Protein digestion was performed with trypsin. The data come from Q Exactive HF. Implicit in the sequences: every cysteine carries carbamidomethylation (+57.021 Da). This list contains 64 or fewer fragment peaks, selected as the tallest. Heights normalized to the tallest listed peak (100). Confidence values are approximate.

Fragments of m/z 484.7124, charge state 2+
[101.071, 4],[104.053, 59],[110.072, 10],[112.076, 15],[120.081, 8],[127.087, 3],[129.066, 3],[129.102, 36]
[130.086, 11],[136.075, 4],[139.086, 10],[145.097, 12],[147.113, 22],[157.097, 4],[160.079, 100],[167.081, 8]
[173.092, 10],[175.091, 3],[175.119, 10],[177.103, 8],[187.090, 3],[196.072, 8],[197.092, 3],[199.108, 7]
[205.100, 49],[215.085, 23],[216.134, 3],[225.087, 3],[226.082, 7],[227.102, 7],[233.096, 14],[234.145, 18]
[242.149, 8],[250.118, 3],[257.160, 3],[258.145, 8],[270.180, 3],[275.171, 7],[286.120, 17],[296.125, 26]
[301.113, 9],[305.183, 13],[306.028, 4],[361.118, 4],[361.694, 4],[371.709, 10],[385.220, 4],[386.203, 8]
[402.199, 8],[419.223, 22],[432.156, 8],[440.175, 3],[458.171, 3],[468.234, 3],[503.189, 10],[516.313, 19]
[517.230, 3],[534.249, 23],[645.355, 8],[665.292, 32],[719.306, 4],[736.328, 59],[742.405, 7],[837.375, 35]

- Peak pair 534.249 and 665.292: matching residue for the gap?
  Gap 131.043: methionine (M), residue mass 131.040.

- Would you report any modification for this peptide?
  Nope.

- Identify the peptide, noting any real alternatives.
  MTAMDNASK (99%)

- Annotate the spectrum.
  104.053 = imm(M); 129.102 = y1-H2O; 130.086 = y1-NH3; 145.097 = internal TA-CO; 147.113 = y1; 173.092 = internal TA; 205.100 = a2; 215.085 = b2-H2O; 216.134 = y2-H2O; 233.096 = b2; 234.145 = y2; 286.120 = b3-H2O; 301.113 = internal DNA; 305.183 = y3; 361.118 = internal MDN; 402.199 = y4-NH3; 419.223 = y4; 432.156 = internal AMDN; 517.230 = y5-NH3; 534.249 = y5; 665.292 = y6; 719.306 = y7-NH3; 736.328 = y7; 837.375 = y8